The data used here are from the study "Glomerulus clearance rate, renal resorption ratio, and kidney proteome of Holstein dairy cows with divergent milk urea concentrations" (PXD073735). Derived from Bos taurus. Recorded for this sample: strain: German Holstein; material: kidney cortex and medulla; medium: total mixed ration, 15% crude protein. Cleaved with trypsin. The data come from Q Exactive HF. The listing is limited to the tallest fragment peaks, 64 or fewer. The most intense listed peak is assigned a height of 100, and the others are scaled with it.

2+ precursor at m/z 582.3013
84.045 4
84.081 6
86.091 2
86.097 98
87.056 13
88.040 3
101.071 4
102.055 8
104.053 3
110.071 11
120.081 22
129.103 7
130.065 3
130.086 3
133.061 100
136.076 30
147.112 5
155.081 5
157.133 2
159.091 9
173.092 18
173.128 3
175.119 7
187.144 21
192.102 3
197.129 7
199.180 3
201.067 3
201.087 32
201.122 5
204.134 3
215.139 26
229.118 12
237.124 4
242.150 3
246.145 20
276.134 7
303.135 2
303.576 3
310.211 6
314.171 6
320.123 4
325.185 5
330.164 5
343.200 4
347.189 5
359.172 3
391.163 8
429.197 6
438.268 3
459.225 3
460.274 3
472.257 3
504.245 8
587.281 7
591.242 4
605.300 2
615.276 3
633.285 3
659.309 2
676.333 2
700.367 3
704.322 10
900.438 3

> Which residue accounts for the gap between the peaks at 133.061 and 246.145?
A difference of 113.084 is observed; it matches leucine or isoleucine (L/I), residue mass 113.084.

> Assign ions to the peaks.
ion	m/z
y1	133.061
y2	246.145
y3	347.189
y4	460.274
b2	201.087
b3	314.171
b4	429.197
b6	633.285
b7	704.322
y2-17	229.118
y3-17	330.164
b6-18	615.276
b9-18	900.438
a2	173.092
a7	676.333
int IT-28	187.144
int IT-18	197.129
int IT	215.139
int GAI	242.150
int FGA	276.134
int DFG	320.123
int GAIT	343.200
int DFGA	391.163
immonium E-18	84.045
immonium L/I	86.097
immonium N	87.056
immonium D	88.040
immonium E	102.055
immonium F	120.081

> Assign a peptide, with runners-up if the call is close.
AELDFGAITLN
Conf.: firm, 99%
Next best: none